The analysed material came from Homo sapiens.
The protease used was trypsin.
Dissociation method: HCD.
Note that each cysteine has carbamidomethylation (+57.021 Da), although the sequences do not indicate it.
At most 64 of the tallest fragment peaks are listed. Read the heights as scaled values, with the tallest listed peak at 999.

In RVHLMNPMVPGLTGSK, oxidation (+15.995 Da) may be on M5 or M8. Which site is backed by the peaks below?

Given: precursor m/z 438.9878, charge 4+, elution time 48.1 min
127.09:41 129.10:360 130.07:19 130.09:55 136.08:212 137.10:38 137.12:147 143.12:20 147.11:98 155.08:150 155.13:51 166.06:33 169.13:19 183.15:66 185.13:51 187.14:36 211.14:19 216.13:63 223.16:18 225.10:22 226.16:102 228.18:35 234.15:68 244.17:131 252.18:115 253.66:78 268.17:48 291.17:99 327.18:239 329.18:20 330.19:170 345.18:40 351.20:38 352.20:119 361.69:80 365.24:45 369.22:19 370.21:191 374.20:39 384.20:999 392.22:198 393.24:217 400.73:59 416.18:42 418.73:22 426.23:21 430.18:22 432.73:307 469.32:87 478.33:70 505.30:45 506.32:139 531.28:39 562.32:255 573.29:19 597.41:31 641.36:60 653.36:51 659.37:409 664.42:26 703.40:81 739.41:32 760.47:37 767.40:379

b6++ at 384.20, b7++ at 432.73 and b6+ at 767.40 will fit M5 but will not fit M8. Result: site M5, RVHLM[+15.9949]NPMVPGLTGSK.

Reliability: firm
Peak annotations: int. PG-CO at 127.09; y1-H2O+ at 129.10; y1-NH3+ at 130.09; y1+ at 147.11; int. PG at 155.08; y2-H2O+ at 216.13; a2+ at 228.18; y2+ at 234.15; b4++ at 253.66; int. PGL at 268.17; y3+ at 291.17; b5++ at 327.18; int. GLTG at 329.18; y7++ at 330.19; a3+ at 365.24; y4-H2O+ at 374.20; b6++ at 384.20; y4+ at 392.22; b3+ at 393.24; b7++ at 432.73; a4+ at 478.33; y5+ at 505.30; b4+ at 506.32; y6+ at 562.32; y7-H2O+ at 641.36; b5+ at 653.36; y7+ at 659.37; b6-CH4SO+ at 703.40; b6+ at 767.40